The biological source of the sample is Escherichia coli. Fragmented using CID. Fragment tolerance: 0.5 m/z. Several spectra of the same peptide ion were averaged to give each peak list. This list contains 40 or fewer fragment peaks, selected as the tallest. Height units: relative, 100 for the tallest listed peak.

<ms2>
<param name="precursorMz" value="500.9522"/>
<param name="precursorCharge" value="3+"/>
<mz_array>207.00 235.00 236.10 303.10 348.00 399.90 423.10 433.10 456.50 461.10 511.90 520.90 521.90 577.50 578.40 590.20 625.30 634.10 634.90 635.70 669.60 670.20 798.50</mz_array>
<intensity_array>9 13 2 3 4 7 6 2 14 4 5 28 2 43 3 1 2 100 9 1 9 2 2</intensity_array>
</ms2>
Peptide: YALLEIPSDKVPR
Match confidence: 99%
Calculated monoisotopic mass: 1499.8348 Da
Intensity explained: 91%
Bond coverage: 6 of 12
Residues the ladder does not order: P7-R13
Peak assignments: 634.10 [y11++], 577.50 [y10++], 520.90 [y9++], 456.50 [y8++], 235.00 [b2], 207.00 [a2], 669.60 [y12++], 399.90 [y7++], 423.10 [y11+++], 511.90 [y9-H2O++], 348.00 [b3], 461.10 [b4], 798.50 [y7], 433.10 [a4], 590.20 [b5]